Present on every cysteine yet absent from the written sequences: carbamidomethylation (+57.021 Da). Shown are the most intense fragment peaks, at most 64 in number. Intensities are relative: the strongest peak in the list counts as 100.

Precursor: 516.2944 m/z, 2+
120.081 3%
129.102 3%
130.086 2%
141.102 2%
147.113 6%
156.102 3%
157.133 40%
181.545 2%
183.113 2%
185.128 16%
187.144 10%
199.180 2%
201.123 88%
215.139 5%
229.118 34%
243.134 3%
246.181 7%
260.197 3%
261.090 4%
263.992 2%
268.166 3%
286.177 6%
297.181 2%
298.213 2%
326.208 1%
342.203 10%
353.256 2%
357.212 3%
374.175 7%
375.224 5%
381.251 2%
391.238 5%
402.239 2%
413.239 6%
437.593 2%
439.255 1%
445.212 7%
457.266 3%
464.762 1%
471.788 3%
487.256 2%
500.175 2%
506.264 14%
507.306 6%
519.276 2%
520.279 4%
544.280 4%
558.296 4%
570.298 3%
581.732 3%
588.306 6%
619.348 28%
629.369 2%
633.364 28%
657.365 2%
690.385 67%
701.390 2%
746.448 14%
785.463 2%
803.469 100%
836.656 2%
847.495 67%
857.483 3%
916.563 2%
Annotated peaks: y7 (803.469) | a2 (201.123) | y6 (690.385) | internal LA-CO (157.133) | b2 (229.118) | y5 (619.348) | internal LA (185.128) | y4 (506.264) | b3 (342.203) | internal ALME (445.212) | internal LME (374.175) | y2 (246.181) | b4 (413.239) | y1 (147.113) | y3 (375.224) | internal ME (261.090) | y3-H2O (357.212) | y1-H2O (129.102) | y7²⁺ (402.239) | internal ILA (298.213) | b6 (657.365) | a6 (629.369) | y7-H2O (785.463) | y1-NH3 (130.086)
Leading candidate: DILALMEVK, 99%
Modifications: none
Chemical formula: C46H82N10O14S
Mass error: +0.9 ppm
Matched intensity: 67%
Bonds covered: 7 of 8
Organism: Homo sapiens
Observed mass: 1030.574 Da

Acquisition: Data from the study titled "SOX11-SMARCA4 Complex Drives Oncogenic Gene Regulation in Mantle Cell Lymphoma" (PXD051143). The sample was sourced from Homo sapiens. Conditions of this sample: strain: JVM2; material: nuclear protein extract; genotype: BioID2 only (control); treatment: doxycycline 0.1 ug/mL and biotin 50 uM; time: 24 h; extract: streptavidin pull-down of biotinylated proteins. The enzyme used for digestion was trypsin. Spectra from Orbitrap Fusion Lumos, fragmentation method HCD.